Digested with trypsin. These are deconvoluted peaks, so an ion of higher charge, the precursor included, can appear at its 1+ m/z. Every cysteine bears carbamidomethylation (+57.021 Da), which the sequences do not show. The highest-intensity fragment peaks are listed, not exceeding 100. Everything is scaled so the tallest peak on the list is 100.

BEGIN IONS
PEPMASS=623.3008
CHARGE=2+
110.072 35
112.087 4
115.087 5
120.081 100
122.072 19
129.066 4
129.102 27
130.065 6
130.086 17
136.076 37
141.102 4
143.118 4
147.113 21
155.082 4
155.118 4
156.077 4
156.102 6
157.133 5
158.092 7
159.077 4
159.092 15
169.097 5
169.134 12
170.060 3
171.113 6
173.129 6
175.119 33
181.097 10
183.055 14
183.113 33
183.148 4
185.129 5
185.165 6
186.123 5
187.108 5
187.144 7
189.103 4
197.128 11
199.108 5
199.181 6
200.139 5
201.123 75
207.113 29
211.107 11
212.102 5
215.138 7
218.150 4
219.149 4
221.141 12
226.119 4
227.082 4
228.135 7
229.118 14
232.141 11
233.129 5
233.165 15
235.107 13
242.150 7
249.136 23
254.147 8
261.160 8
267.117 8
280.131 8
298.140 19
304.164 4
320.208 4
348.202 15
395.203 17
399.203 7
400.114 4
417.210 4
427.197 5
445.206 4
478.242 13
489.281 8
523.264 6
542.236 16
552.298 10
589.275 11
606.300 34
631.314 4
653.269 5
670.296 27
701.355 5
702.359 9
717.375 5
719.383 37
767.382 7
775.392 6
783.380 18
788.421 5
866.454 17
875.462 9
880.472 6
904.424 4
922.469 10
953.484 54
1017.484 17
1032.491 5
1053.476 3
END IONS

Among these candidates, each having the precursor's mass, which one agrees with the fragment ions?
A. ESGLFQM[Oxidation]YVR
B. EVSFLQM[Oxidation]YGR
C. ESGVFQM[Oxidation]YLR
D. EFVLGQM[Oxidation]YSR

The answer is EVSFLQM[Oxidation]YGR, option B. b and y ions with a match: 1 for A, 8 for B, 1 for C and 1 for D.

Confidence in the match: secure, 99%
Fragment assignments: 112.087 is imm(R-NH3); 120.081 is imm(F); 136.076 is imm(Y); 158.092 is y(1)-NH3; 175.119 is y(1); 201.123 is a(2); 211.107 is b(2)-H2O; 229.118 is b(2); 232.141 is y(2); 298.140 is b(3)-H2O; 395.203 is y(3); 445.206 is b(4)-H2O; 478.242 is y(4)-CH4SO; 542.236 is y(4); 606.300 is y(5)-CH4SO; 653.269 is y(5)-NH3; 670.296 is y(5); 719.383 is y(6)-CH4SO; 783.380 is y(6); 866.454 is y(7)-CH4SO; 953.484 is y(8)-CH4SO; 1017.484 is y(8); 1053.476 is b(9)-H2O